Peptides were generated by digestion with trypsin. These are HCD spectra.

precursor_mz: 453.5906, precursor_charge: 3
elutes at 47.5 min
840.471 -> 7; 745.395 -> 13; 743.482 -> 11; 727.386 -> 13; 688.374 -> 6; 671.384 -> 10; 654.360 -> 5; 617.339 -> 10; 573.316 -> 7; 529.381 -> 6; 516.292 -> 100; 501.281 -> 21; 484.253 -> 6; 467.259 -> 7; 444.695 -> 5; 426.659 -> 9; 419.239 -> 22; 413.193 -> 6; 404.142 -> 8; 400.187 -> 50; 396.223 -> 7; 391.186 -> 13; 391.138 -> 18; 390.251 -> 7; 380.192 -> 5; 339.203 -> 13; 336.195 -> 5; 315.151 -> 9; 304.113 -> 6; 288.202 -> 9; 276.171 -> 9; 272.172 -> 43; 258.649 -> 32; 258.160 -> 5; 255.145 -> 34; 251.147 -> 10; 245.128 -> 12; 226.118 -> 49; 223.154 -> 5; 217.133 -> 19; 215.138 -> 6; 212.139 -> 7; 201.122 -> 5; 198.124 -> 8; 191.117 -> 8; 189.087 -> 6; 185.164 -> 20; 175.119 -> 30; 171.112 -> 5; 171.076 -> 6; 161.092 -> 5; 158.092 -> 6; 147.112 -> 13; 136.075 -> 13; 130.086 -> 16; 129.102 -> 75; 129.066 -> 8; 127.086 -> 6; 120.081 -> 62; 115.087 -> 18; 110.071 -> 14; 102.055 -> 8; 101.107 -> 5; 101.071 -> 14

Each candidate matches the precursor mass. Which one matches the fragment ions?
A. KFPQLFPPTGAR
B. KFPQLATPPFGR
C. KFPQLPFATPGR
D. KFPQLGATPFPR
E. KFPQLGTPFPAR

Answer: D (KFPQLGATPFPR). The b and y ion matches total 5 for A, 6 for B, 5 for C, 13 for D and 8 for E.

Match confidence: almost certain, 99%
Annotation: [(101.071, "imm. Q"), (101.107, "a1+"), (120.081, "imm. F"), (129.066, "internal GA"), (158.092, "y1-NH3+"), (171.112, "internal LG"), (175.119, "y1+"), (198.124, "internal PQ-CO"), (217.133, "internal FP-CO"), (226.118, "internal PQ"), (245.128, "internal FP"), (251.147, "b4++"), (255.145, "y2-NH3+"), (258.160, "b2-H2O+"), (258.649, "y4++"), (272.172, "y2+"), (276.171, "b2+"), (336.195, "b6++"), (339.203, "internal PQL"), (396.223, "internal PQLG"), (419.239, "y3+"), (467.259, "internal PQLGA"), (484.253, "b4-NH3+"), (501.281, "b4+"), (516.292, "y4+"), (617.339, "y5+"), (654.360, "b6-NH3+"), (671.384, "b6+"), (688.374, "y6+"), (727.386, "y7-H2O+"), (745.395, "y7+"), (840.471, "y8-H2O+")]